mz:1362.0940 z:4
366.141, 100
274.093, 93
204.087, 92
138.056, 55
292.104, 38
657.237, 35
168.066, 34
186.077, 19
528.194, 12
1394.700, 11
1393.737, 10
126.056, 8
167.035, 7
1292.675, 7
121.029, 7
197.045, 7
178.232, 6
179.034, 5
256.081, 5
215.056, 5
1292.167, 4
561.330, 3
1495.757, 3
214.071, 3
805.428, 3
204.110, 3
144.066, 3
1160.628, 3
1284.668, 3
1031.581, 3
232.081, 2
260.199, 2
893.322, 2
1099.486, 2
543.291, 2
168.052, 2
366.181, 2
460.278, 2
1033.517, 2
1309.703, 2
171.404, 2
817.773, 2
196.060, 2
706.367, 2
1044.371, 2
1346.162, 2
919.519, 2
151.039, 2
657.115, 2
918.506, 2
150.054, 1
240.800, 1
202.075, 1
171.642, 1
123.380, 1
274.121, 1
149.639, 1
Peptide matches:
1. FAPNIYVLDYLN(HexNAc5Hex6NeuAc3)ETQQLTAELK selected as M+1 (prob. 0.90)
Mods: an N-glycan of composition HexNAc5Hex6NeuAc3 on N12; Calculated mass: 5443.3269 Da; Intensity explained: 83%; Bonds covered: 10 of 21; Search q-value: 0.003; Measured neutral mass: 5444.347 Da (M+1 peak)
Annotated peaks: 366.141: oxonium HexHexNAc | 274.093: oxonium NeuAc-H2O | 204.087: oxonium HexNAc | 138.056: oxonium HexNAc fragment | 292.104: oxonium NeuAc | 657.237: oxonium HexHexNAcNeuAc | 168.066: oxonium HexNAc-2H2O | 186.077: oxonium HexNAc-H2O | 528.194: oxonium Hex2HexNAc | 1393.737: Y1++ | 1292.675: b11-NH3 | 1292.167: Y0++ | 561.330: y5 | 805.428: b7 | 144.066: oxonium HexNAc fragment | 1160.628: y10 | 1031.581: y9 | 260.199: y2 | 543.291: b5 | 460.278: y4 | 1309.703: b11 | 706.367: b6 | 918.506: b8

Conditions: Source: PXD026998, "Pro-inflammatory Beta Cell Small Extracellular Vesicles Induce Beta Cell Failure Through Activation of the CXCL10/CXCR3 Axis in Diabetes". The biological material was derived from Mus musculus. Experimental condition: strain: MIN6; material: small extracellular vesicles from beta cells; treatment: pro-inflammatory cytokines. Digestion: trypsin. Setup: Orbitrap Fusion Lumos, HCD.